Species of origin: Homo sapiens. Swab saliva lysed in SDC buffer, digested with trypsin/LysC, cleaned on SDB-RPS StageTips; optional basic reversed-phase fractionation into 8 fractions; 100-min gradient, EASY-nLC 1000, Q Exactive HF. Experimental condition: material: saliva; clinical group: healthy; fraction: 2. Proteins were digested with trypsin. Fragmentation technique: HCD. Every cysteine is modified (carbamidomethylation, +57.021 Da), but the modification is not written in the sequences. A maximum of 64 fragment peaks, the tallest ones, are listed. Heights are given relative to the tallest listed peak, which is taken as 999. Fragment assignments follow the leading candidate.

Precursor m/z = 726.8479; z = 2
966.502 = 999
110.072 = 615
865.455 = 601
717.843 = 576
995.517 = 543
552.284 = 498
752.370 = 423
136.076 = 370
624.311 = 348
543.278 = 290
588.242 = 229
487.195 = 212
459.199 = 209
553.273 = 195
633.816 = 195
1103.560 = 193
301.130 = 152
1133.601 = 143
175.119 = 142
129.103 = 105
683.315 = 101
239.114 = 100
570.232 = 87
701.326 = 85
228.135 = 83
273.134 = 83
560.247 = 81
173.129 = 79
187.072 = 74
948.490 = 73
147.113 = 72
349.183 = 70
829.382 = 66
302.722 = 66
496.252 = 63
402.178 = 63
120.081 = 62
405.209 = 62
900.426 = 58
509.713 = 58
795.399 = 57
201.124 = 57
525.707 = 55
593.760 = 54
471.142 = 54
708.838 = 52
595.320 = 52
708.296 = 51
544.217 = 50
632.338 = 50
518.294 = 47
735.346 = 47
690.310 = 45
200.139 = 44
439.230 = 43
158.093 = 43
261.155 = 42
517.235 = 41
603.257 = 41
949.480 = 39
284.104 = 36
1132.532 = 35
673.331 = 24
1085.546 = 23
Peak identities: 110.07 = imm. H, 120.08 = imm. F, 136.08 = imm. Y, 158.09 = y1-NH3, 175.12 = y1, 187.07 = b2, 239.11 = internal HT, 273.13 = internal YH-CO, 301.13 = internal YH, 349.18 = y3, 402.18 = internal YHT, 459.20 = a4, 487.20 = b4, 496.25 = y4, 543.28 = y10-H2O++, 552.28 = y10++, 553.27 = y5, 560.25 = a5, 570.23 = b5-H2O, 588.24 = b5, 624.31 = y6, 633.82 = y11++, 673.33 = a6, 683.32 = b6-H2O, 701.33 = b6, 717.84 = prec-H2O++, 735.35 = y7-NH3, 752.37 = y7, 829.38 = b7, 865.46 = y8, 900.43 = b8, 948.49 = y9-H2O, 949.48 = y9-NH3, 966.50 = y9, 1085.55 = y10-H2O, 1103.56 = y10
Sequences that fit:
- GQ[+0.9840]YHTLQAGFSSR [confident]
Molecular formula: C63H93N19O21
Theoretical neutral mass: 1451.6793 Da
Mass error: +1.3 ppm
Explained intensity: 78%
Protein: Plakophilin-3 (PKP3, Q9Y446)
Residues: 82-94
Species: Homo sapiens
Residues whose order the peaks leave open: G1-Q2